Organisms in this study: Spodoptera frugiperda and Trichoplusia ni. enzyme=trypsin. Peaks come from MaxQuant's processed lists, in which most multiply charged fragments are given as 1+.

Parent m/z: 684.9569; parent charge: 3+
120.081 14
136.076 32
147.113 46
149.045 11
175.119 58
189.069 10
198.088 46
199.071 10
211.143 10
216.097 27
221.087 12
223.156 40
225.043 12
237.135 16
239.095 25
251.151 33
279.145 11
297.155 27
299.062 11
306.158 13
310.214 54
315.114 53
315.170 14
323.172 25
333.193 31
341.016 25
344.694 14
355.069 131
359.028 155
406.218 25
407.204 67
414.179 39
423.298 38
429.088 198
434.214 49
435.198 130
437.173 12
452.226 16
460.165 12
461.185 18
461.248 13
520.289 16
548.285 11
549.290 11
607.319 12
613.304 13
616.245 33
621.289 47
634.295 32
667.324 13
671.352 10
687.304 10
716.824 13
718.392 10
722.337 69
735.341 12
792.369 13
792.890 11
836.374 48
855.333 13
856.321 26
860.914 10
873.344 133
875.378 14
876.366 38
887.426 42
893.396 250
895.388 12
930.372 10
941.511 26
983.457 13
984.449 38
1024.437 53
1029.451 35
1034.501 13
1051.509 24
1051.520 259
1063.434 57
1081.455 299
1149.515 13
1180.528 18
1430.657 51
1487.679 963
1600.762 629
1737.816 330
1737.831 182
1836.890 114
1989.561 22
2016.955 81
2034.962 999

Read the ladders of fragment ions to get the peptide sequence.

The precursor, m/z 684.9569 with charge state 3+, has neutral mass 2051.849 Da.

Take water plus a proton (19.018) as the start and read the y series from the C-terminus:
y1 147.113: +128.095 = K
y2 333.193: +186.080 = W
y3 461.248: +128.055 = Q
y4 621.289: +160.041 = C(+57.02)
y5 722.337: +101.048 = T
y6 836.374: +114.037 = N
y7 893.396: +57.022 = G
y8 1024.437: +131.041 = M
y9 1081.455: +57.018 = G
y10 1180.528: +99.073 = V
From the end of the y ladder to the whole peptide (MH+): 872.33 = a stretch that the mass alone does not identify

b ions, from the N-terminus, starting at a proton (1.007):
b? 315.114: +314.107 = a stretch that the mass alone does not identify
b? 414.179: +99.065 = V
b? 616.245: +202.066 = a gap that may be A + M, or D + S (this step gives no order)
b? 873.344: +257.099 = a gap that may be A + W, or C(+57.02) + P, or E + Q (this step gives no order)

That gives {314.107}V{202.066}{257.099}VGMGNTC[+57.0215]QWK; these steps do not settle the rest.

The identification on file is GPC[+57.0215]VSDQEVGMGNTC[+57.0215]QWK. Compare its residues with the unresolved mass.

314.107: GPC[+57.0215], 314.105 by calculation
202.066: SD, 202.059 by calculation
257.099: QE, 257.101 by calculation
Total: 2051.850 Da calculated, 2051.849 Da from the precursor.

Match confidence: confident, 99%
Ions assigned: y1 = 147.113, y2 = 333.193, y3 = 461.248, y4 = 621.289, y5 = 722.337, y6 = 836.374, y7 = 893.396, y8 = 1024.437, y9 = 1081.455, y10 = 1180.528, b3 = 315.114, b4 = 414.179, b6 = 616.245, b8 = 873.344, y7-18 = 875.378, y7-17 = 876.366, y9-18 = 1063.434, b8-18 = 855.333, b8-17 = 856.321